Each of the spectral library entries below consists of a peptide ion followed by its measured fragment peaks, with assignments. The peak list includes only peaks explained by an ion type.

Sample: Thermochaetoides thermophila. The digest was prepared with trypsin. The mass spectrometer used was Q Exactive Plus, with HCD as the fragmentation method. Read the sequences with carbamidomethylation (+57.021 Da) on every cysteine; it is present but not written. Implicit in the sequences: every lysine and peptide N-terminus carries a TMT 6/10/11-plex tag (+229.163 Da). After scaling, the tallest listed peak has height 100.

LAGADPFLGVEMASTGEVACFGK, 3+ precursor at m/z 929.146
120.080	8	immonium F
157.096	9	GV internal
159.075	3	AS internal
187.070	4	AD internal
229.118	9	VE internal
230.170	14	intact tag
286.138	16	GVE internal
288.117	5	TGE internal
343.252	4	b1
376.274	17	y1
399.222	6	LGVE internal
414.288	5	b2
433.296	46	y2
542.349	6	b4
580.364	40	y3
643.342	6	PFLGVE internal
657.375	93	b5
740.395	61	y4
754.427	14	b6
811.431	100	y5
873.498	6	a7
901.496	94	b7
910.498	37	y6
986.583	7	a8
1014.580	50	b8
1039.541	16	y7
1071.601	69	b9
1096.561	63	y8
1170.669	35	b10
1197.610	22	y9
1266.628	4	y10-H2O
1284.642	29	y10
1299.711	23	b11
1355.677	12	y11
1430.750	11	b12
1486.723	4	y12
1501.792	11	b13
How sure: very high

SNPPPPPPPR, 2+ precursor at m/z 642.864
175.118	27	y1
230.170	73	intact tag
317.201	32	b1
403.248	20	a2
431.244	90	b2
449.249	12	y4-NH3
466.275	15	y4
528.296	29	b3
563.328	16	y5
625.352	12	b4
633.863	13	prec-H2O++
634.355	27	prec-NH3++
660.383	24	y6
757.434	43	y7
854.487	100	y8
968.531	23	y9
How sure: very high

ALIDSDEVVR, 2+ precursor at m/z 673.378
175.119	64	y1
230.170	100	intact tag
257.161	14	y2-NH3
273.212	14	a1
301.206	36	b1
373.255	16	y3
414.291	27	b2
502.297	67	y4
527.374	20	b3
642.402	64	b4
664.369	15	prec-H2O++
704.355	68	y6
819.382	22	y7
844.460	64	b6
932.466	34	y8
945.509	9	a7
973.502	69	b7
1045.551	39	y9
1072.569	36	b8
1171.641	18	b9
How sure: very high

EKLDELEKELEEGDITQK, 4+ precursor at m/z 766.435
230.170	21	intact tag
303.194	6	y3++
376.275	31	y1
472.793	40	b4++
487.307	4	y2-NH3
504.333	28	y2
537.315	8	b5++
601.355	9	b9+++
605.381	52	y3
639.049	9	b10+++
682.063	20	b11+++
718.465	22	y4
725.077	21	b12+++
744.089	5	b13+++
744.418	9	b13+++ M+1
761.935	21	prec-H2O++++
762.185	45	prec-NH3++++
762.434	43	prec-NH3++++ M+1
782.426	100	b14+++
820.120	21	b15+++
833.491	8	y5
853.802	11	b16+++
874.494	8	y11++
890.514	18	y6
901.532	6	b9++
958.071	6	b10++
995.558	5	y13++
1019.554	9	y7
1022.596	6	b11++
1051.570	5	y14-NH3++
1060.078	20	y14++
1087.105	5	b12++
1148.600	7	y8
1173.135	27	b14++
1229.679	10	b15++
How sure: very high